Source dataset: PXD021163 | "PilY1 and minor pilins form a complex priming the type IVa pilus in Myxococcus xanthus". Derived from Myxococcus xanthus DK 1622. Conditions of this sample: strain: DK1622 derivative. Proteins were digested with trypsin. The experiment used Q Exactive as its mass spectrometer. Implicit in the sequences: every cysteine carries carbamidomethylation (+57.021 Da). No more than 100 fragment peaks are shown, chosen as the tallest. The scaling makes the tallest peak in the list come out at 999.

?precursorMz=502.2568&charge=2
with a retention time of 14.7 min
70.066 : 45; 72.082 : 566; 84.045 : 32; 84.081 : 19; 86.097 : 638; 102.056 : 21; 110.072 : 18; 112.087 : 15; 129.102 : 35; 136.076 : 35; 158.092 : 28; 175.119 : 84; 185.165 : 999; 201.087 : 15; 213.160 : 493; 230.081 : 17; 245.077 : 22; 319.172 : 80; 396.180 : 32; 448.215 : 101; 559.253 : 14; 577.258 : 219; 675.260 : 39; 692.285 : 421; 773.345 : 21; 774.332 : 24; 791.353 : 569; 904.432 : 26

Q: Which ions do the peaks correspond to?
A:
ion	m/z
y(1) +R	175.12
y(3) +GS	319.17
y(4) +E	448.22
y(5) +E	577.26
y(6) +N(deam)	692.29
y(7) +V	791.35
y(7)++	396.18
y(8) +I	904.43
b(2) +VI	213.16
y(1)-NH3	158.09
y(5)-H2O	559.25
y(6)-NH3	675.26
y(7)-H2O	773.35
y(7)-NH3	774.33
a(2)	185.17
int N(deam)E	245.08
imm V	72.08
imm E-H2O	84.05
imm L/I	86.10
imm E	102.06
imm R-NH3	112.09

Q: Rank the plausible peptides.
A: VIVN(deam)EEGSR - firm

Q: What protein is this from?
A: Chaperone protein DnaK (dnaK, A0AAE6KSK2), residues 26 to 34.

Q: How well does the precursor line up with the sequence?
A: The theoretical value, m/z 502.2564, yields a relative error of +0.9 ppm.